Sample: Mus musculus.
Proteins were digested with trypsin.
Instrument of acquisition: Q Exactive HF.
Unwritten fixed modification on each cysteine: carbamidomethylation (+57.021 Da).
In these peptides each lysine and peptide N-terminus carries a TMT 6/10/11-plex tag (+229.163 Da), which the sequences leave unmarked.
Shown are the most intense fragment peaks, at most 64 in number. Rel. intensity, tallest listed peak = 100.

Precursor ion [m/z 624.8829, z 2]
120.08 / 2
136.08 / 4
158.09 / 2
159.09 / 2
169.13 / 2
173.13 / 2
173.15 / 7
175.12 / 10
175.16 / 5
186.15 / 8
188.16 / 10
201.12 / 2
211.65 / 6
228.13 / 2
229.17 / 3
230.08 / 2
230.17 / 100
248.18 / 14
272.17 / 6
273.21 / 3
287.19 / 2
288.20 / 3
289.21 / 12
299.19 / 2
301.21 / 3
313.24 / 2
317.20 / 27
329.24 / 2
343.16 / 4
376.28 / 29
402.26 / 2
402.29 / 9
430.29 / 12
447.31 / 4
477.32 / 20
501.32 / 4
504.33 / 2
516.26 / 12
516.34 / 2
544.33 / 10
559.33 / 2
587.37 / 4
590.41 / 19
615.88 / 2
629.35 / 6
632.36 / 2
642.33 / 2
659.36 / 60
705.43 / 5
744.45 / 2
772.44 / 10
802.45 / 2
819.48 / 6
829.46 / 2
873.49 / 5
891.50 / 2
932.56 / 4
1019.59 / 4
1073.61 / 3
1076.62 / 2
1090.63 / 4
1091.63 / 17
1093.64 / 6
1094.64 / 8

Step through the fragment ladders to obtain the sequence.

Since the precursor at m/z 624.8829 has charge 2+, its neutral mass is 1247.751 Da.

Stepping through the y ions from the C-terminus, beginning from water plus a proton (19.018):
y1 376.28: +357.26 = K(+229.16)
y2 477.32: +101.04 = T
y3 590.41: +113.09 = L/I
y4 705.43: +115.02 = D
y5 819.48: +114.05 = N
y6 932.56: +113.08 = L/I
Step from the final y ion to the whole peptide (MH+): 316.20 = S with the terminal +229.16

We read the b series from the N-terminus, starting from a proton (1.007):
b1 317.20: +316.19 = S with the terminal +229.16
b2 430.29: +113.09 = L/I
b3 544.33: +114.04 = N
b4 659.36: +115.03 = D
b5 772.44: +113.08 = L/I
b6 873.49: +101.05 = T
(MH+ - H2O) less the final b ion: 357.26 = K(+229.16)

SLNDITK is the matched peptide, and its calculated mass is 1247.749 Da. Caveat: nothing in these steps tells L from I.

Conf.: almost certain, 99%
Ions assigned: 376.28 y1, 477.32 y2, 590.41 y3, 705.43 y4, 819.48 y5, 932.56 y6, 317.20 b1, 430.29 b2, 544.33 b3, 659.36 b4, 772.44 b5, 873.49 b6, 802.45 y5-NH3, 642.33 b4-NH3, 289.21 a1, 402.29 a2, 516.34 a3, 744.45 a5, 615.88 parent-H2O++, 228.13 internal LN, 230.08 internal ND, 343.16 internal LND, 230.17 whole tag